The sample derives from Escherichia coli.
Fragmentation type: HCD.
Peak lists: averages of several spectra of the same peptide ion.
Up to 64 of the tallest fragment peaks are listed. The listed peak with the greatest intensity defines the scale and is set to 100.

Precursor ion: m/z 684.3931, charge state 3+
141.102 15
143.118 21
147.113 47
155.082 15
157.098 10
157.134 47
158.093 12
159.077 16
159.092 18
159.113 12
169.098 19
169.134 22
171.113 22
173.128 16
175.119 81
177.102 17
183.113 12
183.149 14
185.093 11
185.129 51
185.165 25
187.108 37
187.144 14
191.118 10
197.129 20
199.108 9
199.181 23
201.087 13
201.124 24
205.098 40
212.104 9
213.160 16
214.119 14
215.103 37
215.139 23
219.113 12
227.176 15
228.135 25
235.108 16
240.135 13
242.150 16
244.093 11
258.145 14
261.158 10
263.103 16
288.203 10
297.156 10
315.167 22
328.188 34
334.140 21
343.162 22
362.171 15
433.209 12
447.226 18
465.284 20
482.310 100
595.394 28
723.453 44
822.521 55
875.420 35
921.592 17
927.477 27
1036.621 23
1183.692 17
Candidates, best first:
* ADLLDRLAFDVVQLPPLR (prob. 98%)
Modified residues: none; Molecular formula: C94H155N25O26; Theoretical neutral mass: 2050.1575 Da; Share of listed intensity explained: 33%; Protein's organism: Escherichia coli; Residues the ladder does not order: A1-A8
Ions assigned:
y4 482.31
y1 175.12
y7 822.52
y6 723.45
y5 595.39
y9 1036.62
internal AFD 334.14
y4-NH3 465.28
internal LAFD 447.23
y8 921.59
y10 1183.69
a2 159.08
internal FDV 362.17
y1-NH3 158.09
internal AFDV 433.21
y2 288.20